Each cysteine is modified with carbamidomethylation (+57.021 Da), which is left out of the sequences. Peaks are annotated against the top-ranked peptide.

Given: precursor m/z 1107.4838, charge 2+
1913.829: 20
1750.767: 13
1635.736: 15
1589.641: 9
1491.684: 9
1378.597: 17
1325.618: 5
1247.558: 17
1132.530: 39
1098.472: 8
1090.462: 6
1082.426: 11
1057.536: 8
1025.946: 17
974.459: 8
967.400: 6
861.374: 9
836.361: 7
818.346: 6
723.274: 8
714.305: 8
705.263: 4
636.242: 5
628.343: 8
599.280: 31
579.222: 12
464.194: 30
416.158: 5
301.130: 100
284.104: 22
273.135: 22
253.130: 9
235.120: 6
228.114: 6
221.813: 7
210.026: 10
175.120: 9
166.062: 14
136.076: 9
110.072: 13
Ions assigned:
| m/z | ion |
|---|---|
| 175.12 | y1 +R |
| 599.28 | y5 |
| 714.31 | y6 +D |
| 861.37 | y7 +F |
| 974.46 | y8 +L |
| 1132.53 | y10 +GT |
| 1247.56 | y11 +D |
| 1378.60 | y12 +M |
| 1491.68 | y13 +L |
| 1635.74 | y15 +GS |
| 1750.77 | y16 +N(+0.98) |
| 1913.83 | y17 +Y |
| 1025.95 | y18^2 +H |
| 301.13 | b2 +YH |
| 464.19 | b3 +Y |
| 579.22 | b4 +N(+0.98) |
| 636.24 | b5 +G |
| 723.27 | b6 +S |
| 836.36 | b7 +L |
| 967.40 | b8 +M |
| 1082.43 | b9 +D |
| 705.26 | b6-H2O |
| 818.35 | b7-H2O |
| 273.14 | a2 |
| 1098.47 | p-H2O^2 |
| 416.16 | internal-HYN(+0.98) |
| 110.07 | immonium H |
| 136.08 | immonium Y |
Peptide call: YHYN(+0.98)GSLMDGTLFDSSYSR
P(correct): 90%
Modifications: deamidation on N4; Mass error: +7.2 ppm; Protein: Peptidyl-prolyl cis-trans isomerase FKBP10 (FKBP10, Q96AY3); Precursor neutral mass: 2212.953 Da; Order not fixed by the main ion series: G10-T11, S15-S18

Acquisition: The sample material stems from Homo sapiens. The sample: material: kidney tissue; method: LC-MS/MS, Q Exactive HF. Digested with trypsin. The method of fragmentation was HCD.